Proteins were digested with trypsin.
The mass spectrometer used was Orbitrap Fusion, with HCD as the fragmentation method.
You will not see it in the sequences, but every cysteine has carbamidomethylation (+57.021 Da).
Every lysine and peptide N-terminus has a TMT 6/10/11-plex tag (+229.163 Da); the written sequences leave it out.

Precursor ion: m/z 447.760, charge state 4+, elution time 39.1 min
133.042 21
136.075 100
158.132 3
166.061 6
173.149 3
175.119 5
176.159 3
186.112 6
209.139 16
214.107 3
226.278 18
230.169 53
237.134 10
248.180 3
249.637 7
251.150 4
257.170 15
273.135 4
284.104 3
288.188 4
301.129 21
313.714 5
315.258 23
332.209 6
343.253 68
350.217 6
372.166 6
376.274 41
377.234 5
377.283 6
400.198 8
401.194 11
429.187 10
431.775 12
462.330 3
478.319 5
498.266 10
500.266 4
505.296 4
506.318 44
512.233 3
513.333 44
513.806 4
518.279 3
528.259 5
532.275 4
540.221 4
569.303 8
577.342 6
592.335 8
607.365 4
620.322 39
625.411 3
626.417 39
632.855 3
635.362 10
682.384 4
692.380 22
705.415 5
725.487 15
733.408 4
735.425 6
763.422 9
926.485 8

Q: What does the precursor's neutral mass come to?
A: Using (m/z − 1.00728) × 4, the mass is 1787.011 Da.

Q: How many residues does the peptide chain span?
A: Number of residues: 11.

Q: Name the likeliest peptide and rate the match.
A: IYEGAYHVLHK (99%)

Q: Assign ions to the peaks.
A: {"immonium Y": 136.075, "int HV-CO": 209.139, "whole tag": 230.169, "int HV": 237.134, "int LH": 251.150, "y2 2+": 257.170, "int YH-CO": 273.135, "y5 3+": 288.188, "int YH": 301.129, "y3 2+": 313.714, "a1": 315.258, "b1": 343.253, "int HVL": 350.217, "int AYH": 372.166, "y1": 376.274, "int YHV": 400.198, "int GAYH": 429.187, "y5 2+": 431.775, "a2": 478.319, "b2": 506.318, "y2": 513.333, "b7 2+": 532.275, "y8 2+": 577.342, "a3": 607.365, "y3": 626.417, "y9-H2O 2+": 632.855, "b3": 635.362, "b4": 692.380, "y4": 725.487, "a5": 735.425, "b5": 763.422, "b6": 926.485}